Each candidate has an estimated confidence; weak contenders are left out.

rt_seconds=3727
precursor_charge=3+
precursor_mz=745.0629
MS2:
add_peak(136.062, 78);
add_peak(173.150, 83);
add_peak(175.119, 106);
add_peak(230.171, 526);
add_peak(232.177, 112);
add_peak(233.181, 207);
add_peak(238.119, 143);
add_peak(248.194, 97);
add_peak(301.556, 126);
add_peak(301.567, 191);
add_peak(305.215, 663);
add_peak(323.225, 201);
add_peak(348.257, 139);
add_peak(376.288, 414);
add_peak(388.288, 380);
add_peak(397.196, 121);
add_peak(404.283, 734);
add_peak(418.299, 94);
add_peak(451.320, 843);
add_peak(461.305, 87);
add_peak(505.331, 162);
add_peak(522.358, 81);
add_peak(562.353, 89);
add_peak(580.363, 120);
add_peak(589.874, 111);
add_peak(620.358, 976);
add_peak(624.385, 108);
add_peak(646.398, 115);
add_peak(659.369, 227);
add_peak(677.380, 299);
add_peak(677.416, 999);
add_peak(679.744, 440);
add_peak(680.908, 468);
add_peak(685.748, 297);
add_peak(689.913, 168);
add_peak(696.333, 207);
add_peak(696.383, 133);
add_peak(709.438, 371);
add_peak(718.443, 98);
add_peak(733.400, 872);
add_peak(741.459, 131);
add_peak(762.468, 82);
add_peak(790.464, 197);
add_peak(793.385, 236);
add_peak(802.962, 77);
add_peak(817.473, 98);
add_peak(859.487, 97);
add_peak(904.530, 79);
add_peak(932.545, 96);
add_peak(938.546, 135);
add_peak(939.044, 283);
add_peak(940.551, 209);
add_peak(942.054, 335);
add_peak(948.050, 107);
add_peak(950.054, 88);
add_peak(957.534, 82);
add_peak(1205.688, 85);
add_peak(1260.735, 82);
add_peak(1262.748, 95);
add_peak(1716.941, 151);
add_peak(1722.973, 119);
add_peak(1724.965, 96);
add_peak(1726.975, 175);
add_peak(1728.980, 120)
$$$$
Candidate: [TMTpro]-VTDGIS[Phospho]K[TMTpro]S[Phospho]PEK[TMTpro]
Estimated confidence: high, 99%
Chemical formula: C73[13C]21H162N16[15N]6O34P2; Theoretical neutral mass: 2232.1626 Da; Precursor error: +1.9 ppm; Cleavages seen: 8 of 10; Source protein: Microtubule-associated protein 2 (Map2, P20357); Organism: Mus musculus
Marked peaks: 305.215 is cleaved tag, 376.288 is a1, 404.283 is b1, 451.320 is y1, 505.331 is b2, 562.353 is y2-H2O, 580.363 is y2, 589.874 is y5-H3PO4²⁺, 620.358 is b3, 646.398 is b7-H3PO4²⁺, 659.369 is b4-H2O, 677.380 is b4, 677.416 is y3, 762.468 is a5, 790.464 is b5, 859.487 is b6-H3PO4

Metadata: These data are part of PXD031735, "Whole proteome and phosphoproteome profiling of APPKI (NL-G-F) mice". Sample species: Mus musculus. Recorded for this sample: material: brain. The protein sample was treated with trypsin for digestion. Fragmentation was carried out by HCD, with Q Exactive HF as the instrument.